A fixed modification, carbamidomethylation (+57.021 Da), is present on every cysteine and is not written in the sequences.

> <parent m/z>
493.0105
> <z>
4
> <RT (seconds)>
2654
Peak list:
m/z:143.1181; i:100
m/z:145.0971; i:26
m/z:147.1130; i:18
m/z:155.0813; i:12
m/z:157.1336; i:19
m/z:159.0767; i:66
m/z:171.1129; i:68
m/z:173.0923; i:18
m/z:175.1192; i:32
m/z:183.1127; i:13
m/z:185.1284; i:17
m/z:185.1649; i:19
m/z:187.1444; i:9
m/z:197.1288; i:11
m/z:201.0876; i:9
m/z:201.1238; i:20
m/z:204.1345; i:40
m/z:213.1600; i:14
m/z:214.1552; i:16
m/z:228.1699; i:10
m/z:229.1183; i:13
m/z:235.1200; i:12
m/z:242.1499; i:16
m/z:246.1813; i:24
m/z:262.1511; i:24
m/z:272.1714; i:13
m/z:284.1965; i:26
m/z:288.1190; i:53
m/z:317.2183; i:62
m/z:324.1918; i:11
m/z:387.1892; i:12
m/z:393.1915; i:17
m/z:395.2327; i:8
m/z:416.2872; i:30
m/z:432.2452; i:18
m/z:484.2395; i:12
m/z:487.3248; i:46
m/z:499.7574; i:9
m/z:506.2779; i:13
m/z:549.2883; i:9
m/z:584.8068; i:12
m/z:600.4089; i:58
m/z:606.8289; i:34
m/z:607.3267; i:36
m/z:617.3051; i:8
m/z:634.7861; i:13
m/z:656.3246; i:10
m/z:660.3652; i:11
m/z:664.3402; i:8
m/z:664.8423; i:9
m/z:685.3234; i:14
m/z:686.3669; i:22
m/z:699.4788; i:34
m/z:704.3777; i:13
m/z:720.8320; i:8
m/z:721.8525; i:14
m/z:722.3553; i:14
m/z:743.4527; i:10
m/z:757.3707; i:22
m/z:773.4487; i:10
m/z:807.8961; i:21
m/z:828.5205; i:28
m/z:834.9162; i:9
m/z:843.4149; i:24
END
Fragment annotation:
147.1130,y(1)
246.1813,y(2)
432.2452,y(4)
606.8289,y(10)^2
664.3402,y(11)^2
721.8525,y(12)^2
807.8961,y(14)^2
843.4149,y(15)^2
171.1129,b(2)
284.1965,b(3)
757.3707,b(8)
228.1699,y(2)-18
143.1181,a(2)
242.1499,GLA internal
288.1190,TAD internal
607.3267,y(10)^2 iso1
664.8423,y(11)^2 iso1
722.3553,y(12)^2 iso1
Suggested sequence: IGLATADDIRTWSHGEVK - 99%
Modified residues: none; Elemental formula: C86H137N25O28; Monoisotopic mass: 1968.0065 Da; Intensity explained: 37%; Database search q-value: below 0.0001; Organism: Streptomyces peucetius

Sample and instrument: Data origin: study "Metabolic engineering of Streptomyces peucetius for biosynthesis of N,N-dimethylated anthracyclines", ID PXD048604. The sample material stems from Streptomyces peucetius subsp. caesius. The proteins were cleaved with trypsin. Mass spectrometer: Q Exactive HF. Fragmentation method: HCD.